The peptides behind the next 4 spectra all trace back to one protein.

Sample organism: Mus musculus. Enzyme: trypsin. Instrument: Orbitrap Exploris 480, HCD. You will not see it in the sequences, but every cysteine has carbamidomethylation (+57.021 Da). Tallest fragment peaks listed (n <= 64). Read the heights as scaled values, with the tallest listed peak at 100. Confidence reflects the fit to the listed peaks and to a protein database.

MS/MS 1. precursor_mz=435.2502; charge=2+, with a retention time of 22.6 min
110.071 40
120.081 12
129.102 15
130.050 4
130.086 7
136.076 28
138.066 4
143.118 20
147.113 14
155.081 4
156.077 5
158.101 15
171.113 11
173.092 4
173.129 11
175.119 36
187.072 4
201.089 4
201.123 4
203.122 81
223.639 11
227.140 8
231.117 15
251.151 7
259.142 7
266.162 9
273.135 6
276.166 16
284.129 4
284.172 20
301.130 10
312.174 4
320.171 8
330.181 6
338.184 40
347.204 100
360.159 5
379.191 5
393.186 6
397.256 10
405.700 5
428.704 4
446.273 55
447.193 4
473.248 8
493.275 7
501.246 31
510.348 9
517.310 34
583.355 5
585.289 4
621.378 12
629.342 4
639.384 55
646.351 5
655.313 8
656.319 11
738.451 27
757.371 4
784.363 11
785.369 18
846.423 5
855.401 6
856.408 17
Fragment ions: 147.11 [y1] | 284.17 [y2] | 397.26 [y3] | 639.38 [y5] | 738.45 [y6] | 231.12 [b2] | 360.16 [b3] | 473.25 [b4] | 129.10 [y1-H2O] | 130.09 [y1-NH3] | 266.16 [y2-H2O] | 621.38 [y5-H2O] | 203.12 [a2] | 493.28 [internal EILH] | 110.07 [immonium H]
Peptide: MVEILHK
Certainty: near certain, 99%
Also possible: none close

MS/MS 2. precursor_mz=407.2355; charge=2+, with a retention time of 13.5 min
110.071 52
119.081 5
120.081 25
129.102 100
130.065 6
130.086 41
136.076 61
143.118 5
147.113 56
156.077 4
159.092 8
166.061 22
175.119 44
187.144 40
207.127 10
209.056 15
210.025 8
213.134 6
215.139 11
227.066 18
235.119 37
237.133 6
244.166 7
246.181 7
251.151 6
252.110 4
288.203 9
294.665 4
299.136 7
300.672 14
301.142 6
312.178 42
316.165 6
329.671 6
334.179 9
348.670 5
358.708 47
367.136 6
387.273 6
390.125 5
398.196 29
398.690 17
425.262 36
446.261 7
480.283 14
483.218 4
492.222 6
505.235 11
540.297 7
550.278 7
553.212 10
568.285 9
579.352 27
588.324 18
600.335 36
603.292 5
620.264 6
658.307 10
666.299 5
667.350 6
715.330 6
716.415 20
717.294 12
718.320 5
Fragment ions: 147.11 [y1] | 246.18 [y2] | 480.28 [y4] | 579.35 [y5] | 716.42 [y6] | 358.71 [y6 2+] | 235.12 [b2] | 568.29 [b5] | 667.35 [b6] | 334.18 [b6 2+] | 129.10 [y1-H2O] | 130.09 [y1-NH3] | 550.28 [b5-H2O] | 207.13 [a2] | 540.30 [a5] | 110.07 [immonium H] | 120.08 [immonium F]
Peptide: PHVSFVK
Certainty: very likely, 95%
Also possible: none close

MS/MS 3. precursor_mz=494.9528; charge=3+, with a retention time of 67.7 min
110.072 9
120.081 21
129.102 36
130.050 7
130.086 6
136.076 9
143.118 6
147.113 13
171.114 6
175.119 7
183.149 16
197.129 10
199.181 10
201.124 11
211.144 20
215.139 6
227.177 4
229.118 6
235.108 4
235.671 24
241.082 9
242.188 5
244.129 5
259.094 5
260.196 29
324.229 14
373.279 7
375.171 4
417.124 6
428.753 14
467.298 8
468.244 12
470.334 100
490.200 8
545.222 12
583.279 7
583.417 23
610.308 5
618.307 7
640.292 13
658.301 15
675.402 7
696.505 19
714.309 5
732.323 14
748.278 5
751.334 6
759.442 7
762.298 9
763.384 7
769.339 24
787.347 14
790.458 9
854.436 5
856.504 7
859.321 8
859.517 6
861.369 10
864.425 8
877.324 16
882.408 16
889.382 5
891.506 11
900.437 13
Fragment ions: 147.11 [y1] | 260.20 [y2] | 373.28 [y3] | 470.33 [y4] | 235.67 [y4 2+] | 583.42 [y5] | 696.51 [y6] | 658.30 [b6] | 787.35 [b7] | 900.44 [b8] | 129.10 [y1-H2O] | 130.09 [y1-NH3] | 242.19 [y2-H2O] | 468.24 [b4-H2O] | 583.28 [b5-H2O] | 640.29 [b6-H2O] | 769.34 [b7-H2O] | 882.41 [b8-H2O] | 215.14 [a2] | 183.15 [internal LP-CO] | 199.18 [internal LL-CO] | 211.14 [internal LP] | 227.18 [internal LL] | 244.13 [internal KD] | 324.23 [internal LLP] | 417.12 [internal DN(deam)GE]
Peptide: ELKDN(deam)GELLPILK
Certainty: very likely, 95%
Also possible: none close

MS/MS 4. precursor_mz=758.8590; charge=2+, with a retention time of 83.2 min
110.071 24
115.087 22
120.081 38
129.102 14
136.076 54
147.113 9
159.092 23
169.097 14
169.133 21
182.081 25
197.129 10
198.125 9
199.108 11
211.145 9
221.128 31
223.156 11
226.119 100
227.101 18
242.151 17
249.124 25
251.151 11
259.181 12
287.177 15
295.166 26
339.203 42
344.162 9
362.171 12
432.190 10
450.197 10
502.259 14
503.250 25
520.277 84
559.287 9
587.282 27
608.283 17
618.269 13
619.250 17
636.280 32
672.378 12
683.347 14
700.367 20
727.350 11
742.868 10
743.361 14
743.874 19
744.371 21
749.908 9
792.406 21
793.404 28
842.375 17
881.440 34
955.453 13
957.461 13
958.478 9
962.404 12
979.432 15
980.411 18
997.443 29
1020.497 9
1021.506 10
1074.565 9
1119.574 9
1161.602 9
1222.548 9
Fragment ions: 182.08 [y1] | 295.17 [y2] | 520.28 [y4] | 683.35 [y5] | 881.44 [y7] | 249.12 [b2] | 450.20 [b4] | 636.28 [b5] | 997.44 [b8] | 1222.55 [b10] | 503.25 [y4-NH3] | 432.19 [b4-H2O] | 618.27 [b5-H2O] | 619.25 [b5-NH3] | 979.43 [b8-H2O] | 980.41 [b8-NH3] | 221.13 [a2] | 608.28 [a5] | 198.13 [internal PQ-CO] | 199.11 [internal PT] | 226.12 [internal PQ] | 242.15 [internal QL] | 339.20 [internal PQL] | 344.16 [internal PTY-H2O] | 362.17 [internal PTY] | 587.28 [internal PTYPQ] | 700.37 [internal PTYPQL] | 120.08 [immonium F] | 136.08 [immonium Y] | 159.09 [immonium W]
Peptide: TFSNWPTYPQLY
Certainty: near certain, 99%
Also possible: none close

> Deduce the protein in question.
Glutaredoxin-3 (Glrx3, Q9CQM9).

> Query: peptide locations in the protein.
PHVSFVK (63-69), MVEILHK (167-173), TFSNWPTYPQLY (297-308), ELKDNGELLPILK (322-334).

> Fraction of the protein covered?
The coverage comes to 39 of 337 residues, or 12%.